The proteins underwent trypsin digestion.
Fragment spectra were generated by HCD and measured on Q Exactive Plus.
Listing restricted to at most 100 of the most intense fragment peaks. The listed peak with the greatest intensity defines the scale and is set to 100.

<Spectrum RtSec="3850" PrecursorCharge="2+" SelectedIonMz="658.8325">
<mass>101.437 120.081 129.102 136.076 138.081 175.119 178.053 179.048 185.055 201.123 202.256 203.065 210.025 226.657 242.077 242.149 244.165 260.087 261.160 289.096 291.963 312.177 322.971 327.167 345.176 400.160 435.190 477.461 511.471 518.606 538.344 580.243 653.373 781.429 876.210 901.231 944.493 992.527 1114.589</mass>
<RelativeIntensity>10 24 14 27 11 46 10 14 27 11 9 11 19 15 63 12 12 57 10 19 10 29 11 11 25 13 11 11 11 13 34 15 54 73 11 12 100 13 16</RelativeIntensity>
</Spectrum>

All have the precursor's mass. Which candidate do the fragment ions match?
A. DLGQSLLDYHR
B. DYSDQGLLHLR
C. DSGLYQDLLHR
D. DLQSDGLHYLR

The answer is C. b and y ion matches: 2 for A, 2 for B, 9 for C and 1 for D.

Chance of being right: 0.99
Fragment matches:
944.493,y7
781.429,y6
242.077,b3-H2O
260.087,b3
653.373,y5
175.119,y1
538.344,y4
312.177,y2
136.076,Y immonium
185.055,b2-H2O
1114.589,y9
203.065,b2